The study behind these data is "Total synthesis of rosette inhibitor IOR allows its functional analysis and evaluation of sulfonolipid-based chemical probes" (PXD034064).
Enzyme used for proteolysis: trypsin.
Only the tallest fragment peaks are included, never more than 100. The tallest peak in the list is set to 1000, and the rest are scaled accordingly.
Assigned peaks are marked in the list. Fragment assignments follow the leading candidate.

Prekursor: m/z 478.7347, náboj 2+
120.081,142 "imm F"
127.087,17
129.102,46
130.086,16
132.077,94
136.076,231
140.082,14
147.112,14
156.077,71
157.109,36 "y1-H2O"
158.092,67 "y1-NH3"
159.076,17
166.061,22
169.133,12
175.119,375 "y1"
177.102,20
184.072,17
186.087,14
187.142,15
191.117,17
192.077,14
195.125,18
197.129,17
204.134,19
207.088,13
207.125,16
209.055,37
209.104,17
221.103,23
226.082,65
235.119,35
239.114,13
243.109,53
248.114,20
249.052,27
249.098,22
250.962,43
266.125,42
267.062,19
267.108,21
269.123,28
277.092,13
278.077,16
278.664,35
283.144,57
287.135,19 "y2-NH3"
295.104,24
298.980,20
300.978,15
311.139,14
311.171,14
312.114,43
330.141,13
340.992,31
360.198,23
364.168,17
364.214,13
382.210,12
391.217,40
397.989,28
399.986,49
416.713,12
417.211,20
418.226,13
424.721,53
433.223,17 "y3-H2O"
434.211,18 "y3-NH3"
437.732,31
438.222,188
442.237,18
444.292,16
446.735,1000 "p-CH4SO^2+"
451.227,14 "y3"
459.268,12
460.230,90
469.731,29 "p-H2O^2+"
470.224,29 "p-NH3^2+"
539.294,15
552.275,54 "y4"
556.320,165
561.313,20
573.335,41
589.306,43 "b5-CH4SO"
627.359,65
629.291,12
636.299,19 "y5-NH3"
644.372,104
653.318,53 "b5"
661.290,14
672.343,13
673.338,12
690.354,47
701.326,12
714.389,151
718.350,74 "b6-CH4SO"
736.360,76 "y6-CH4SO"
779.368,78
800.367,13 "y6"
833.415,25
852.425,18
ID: RM[Oxidation]TTFER (confidence 0.98)
Mods: oxidation on M2
Chemical formula: C39H65N13O13S
Matched intensity: 42%
Bond coverage: 5 of 6
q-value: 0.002
Measured neutral mass: 955.455 Da
Stretches of unproven order: M2-T3